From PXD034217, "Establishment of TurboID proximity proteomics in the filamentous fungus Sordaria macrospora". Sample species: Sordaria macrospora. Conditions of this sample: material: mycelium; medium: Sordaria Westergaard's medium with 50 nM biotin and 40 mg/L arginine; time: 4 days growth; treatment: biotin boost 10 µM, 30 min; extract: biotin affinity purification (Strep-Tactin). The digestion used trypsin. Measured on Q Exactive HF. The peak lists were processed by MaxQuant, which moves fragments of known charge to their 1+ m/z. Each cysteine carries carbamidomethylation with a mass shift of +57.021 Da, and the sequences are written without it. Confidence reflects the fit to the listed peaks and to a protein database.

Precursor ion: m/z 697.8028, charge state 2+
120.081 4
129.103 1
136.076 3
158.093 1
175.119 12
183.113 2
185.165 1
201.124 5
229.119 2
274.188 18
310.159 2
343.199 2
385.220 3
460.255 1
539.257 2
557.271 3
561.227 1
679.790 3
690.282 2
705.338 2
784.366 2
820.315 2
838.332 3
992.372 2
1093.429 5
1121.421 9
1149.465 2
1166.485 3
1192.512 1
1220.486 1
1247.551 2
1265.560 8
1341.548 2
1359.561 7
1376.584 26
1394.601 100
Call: EVFYEMNGEVR, carrying a sodium ion in place of a proton (+21.982 Da) at an undetermined site
Chance of being right: 0.90
Annotation: parent 1394.60, y2 274.19, y1 175.12, b9 1121.42, y10 1265.56, a9 1093.43, a2 201.12, immonium F 120.08, y7-18 838.33, y5-17 557.27, immonium Y 136.08, y9 1166.49, y3-18 385.22, b2 229.12, b4 539.26, b8 992.37, y9-17 1149.47, y10-18 1247.55, b5 690.28, y6 705.34, y1-17 158.09, y4 460.26, b10 1220.49